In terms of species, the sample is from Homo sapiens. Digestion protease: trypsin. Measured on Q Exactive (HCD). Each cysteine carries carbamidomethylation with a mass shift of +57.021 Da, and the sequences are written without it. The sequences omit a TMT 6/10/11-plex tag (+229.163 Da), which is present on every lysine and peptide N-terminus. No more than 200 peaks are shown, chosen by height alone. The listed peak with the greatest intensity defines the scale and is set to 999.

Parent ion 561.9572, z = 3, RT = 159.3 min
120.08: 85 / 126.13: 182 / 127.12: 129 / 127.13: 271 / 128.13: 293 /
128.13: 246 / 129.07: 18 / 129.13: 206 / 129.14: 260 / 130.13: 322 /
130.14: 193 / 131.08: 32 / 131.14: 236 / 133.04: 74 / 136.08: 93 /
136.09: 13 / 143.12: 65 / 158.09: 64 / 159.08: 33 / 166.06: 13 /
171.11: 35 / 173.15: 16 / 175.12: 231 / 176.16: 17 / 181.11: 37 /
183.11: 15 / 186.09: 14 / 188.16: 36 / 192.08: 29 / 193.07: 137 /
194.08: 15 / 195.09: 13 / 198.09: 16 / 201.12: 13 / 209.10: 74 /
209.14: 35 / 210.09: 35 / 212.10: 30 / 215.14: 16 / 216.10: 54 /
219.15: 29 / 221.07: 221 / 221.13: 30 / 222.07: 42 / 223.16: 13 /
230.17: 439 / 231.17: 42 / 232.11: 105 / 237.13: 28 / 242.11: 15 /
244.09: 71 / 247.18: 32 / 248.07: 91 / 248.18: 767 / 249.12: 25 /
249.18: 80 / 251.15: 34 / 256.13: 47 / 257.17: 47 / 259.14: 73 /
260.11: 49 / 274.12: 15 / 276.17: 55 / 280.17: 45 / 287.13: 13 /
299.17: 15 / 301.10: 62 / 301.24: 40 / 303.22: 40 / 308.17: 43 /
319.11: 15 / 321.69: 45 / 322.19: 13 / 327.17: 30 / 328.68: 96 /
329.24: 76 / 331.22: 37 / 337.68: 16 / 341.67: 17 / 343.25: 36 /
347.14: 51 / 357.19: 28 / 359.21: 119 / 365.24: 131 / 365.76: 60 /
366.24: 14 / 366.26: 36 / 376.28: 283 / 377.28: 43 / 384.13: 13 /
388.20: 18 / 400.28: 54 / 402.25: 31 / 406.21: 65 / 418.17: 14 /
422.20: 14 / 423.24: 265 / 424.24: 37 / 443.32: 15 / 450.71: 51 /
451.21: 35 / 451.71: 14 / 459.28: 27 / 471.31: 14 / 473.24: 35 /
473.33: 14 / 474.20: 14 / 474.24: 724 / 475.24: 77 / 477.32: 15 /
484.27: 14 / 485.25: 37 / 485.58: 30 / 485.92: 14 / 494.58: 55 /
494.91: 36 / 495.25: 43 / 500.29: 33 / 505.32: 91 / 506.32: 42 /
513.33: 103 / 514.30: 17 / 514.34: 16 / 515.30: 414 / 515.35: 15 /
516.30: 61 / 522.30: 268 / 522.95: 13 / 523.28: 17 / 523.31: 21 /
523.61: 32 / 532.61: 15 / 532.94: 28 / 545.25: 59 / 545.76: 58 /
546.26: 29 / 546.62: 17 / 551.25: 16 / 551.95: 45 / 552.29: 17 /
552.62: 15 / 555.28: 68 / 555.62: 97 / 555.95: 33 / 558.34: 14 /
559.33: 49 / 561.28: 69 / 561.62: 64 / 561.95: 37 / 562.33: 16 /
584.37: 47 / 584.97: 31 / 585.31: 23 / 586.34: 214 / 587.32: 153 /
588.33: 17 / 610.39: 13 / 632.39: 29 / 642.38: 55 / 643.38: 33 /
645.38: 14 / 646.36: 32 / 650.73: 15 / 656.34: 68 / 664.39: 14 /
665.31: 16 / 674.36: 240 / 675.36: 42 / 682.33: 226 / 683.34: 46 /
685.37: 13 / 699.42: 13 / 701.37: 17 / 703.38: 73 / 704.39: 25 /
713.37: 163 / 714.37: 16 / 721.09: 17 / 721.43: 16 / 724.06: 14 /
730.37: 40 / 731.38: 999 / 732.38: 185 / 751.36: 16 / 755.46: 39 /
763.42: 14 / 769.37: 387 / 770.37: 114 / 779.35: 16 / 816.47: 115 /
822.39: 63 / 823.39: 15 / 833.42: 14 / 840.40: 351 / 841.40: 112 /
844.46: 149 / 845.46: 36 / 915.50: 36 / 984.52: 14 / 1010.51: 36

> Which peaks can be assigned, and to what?
175.12: y1 +R, 276.17: y2 +T, 423.24: y3 +F, 522.30: y4 +V, 682.33: y5 +C, 341.67: y5++, 769.37: y6 +S, 840.40: y7 +A, 1010.51: y9 +GI, 359.21: b1 +E, 474.24: b2 +D, 587.32: b3 +I, 674.36: b4 +S, 731.38: b5 +G, 844.46: b6 +I, 915.50: b7 +A, 158.09: y1-NH3, 259.14: y2-NH3, 406.21: y3-NH3, 665.31: y5-NH3, 751.36: y6-H2O, 822.39: y7-H2O, 656.34: b4-H2O, 713.37: b5-H2O, 984.52: b8-H2O, 331.22: a1, 559.33: a3, 646.36: a4, 703.38: a5, 816.47: a6, 561.95: prec+++, 131.08: int(AS-CO), 143.12: int(GI-CO), 159.08: int(AS), 171.11: int(GI), 183.11: int(IS-H2O), 201.12: int(IS), 221.13: int(FT-CO), 232.11: int(CV-CO), 248.07: int(SC), 249.12: int(FT), 260.11: int(CV), 301.10: int(ASC-H2O), 319.11: int(ASC), 347.14: int(SCV), 418.17: int(ASCV), 120.08: Imm-F, 133.04: Imm-C(cam), 230.17: tag ion, 126.13: reporter ion, 127.12: reporter ion, 127.13: reporter ion, 128.13: reporter ion, 128.13: reporter ion, 129.13: reporter ion, 129.14: reporter ion, 130.13: reporter ion, 130.14: reporter ion, 131.14: reporter ion, 231.17: tag ion isotope, 424.24: y3 isotope, 475.24: b2 isotope, 523.31: y4 isotope, 588.33: b3 isotope, 675.36: b4 isotope, 683.34: y5 isotope, 704.39: a5 isotope, 714.37: b5-H2O isotope, 732.38: b5 isotope, 770.37: y6 isotope, 823.39: y7-H2O isotope, 841.40: y7 isotope, 845.46: b6 isotope

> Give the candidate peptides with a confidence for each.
{"EDISGIASCVFTR": "99%"}

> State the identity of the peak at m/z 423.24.
The signal at m/z 423.24 corresponds to y3, namely the last 3 residues (FTR), charge 1+.

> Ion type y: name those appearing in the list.
y1, y2, y3, y4, y5, y6, y7 and y9.